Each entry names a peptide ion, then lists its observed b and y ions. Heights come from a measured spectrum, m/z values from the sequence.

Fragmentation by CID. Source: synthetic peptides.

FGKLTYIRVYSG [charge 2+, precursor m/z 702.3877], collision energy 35
326.135	20	y3
333.192	110	b3
425.203	10	y4
429.229	30	y7²⁺
446.276	300	b4
490.290	70	b8²⁺
536.295	10	y9²⁺
539.824	50	b9²⁺
547.324	150	b5
581.304	210	y5
600.343	360	y10²⁺
621.356	440	b10²⁺
628.854	190	y11²⁺
664.872	260	b11²⁺
694.388	160	y6
710.387	50	b6
823.471	120	b7
857.452	450	y7
958.499	999	y8
979.572	80	b8
1071.583	549	y9
1078.641	90	b9
1241.704	30	b10
1256.700	10	y11

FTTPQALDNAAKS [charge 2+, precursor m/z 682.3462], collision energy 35
234.145	53	y2
249.123	32	b2
305.182	32	y3
350.171	11	b3
376.219	32	y4
459.238	21	y9²⁺
490.262	106	y5
507.764	595	y10²⁺
558.288	500	y11²⁺
575.282	53	b5
605.289	191	y6
608.812	32	y12²⁺
629.825	181	b12²⁺
646.320	96	b6
718.373	138	y7
759.404	117	b7
789.410	170	y8
874.430	64	b8
917.469	42	y9
988.473	21	b9
1014.521	999	y10
1059.510	42	b10
1115.569	213	y11
1130.548	202	b11

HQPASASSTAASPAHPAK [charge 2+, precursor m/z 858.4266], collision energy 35
266.125	130	b2
315.203	60	y3
434.215	10	b4
452.262	20	y4
592.284	20	b6
620.352	50	y6
679.316	10	b7
701.329	70	b15²⁺
707.383	70	y7
725.868	140	y16²⁺
766.348	20	b8
778.421	80	y8
785.374	90	b17²⁺
789.897	190	y17²⁺
849.458	210	y9
867.396	10	b9
938.433	40	b10
950.505	50	y10
1009.470	60	b11
1037.537	10	y11
1096.502	70	b12
1124.569	40	y12
1195.607	60	y13
1264.592	30	b14
1282.639	50	y14
1401.651	130	b15
1450.729	999	y16

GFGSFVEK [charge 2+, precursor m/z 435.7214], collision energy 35
147.113	20	y1
205.097	280	b2
261.650	30	y4²⁺
262.119	40	b3
276.155	20	y2
349.151	30	b4
375.224	20	y3
407.211	40	y7²⁺
522.292	40	y4
595.287	10	b6
609.324	60	y5
666.346	999	y6
724.330	40	b7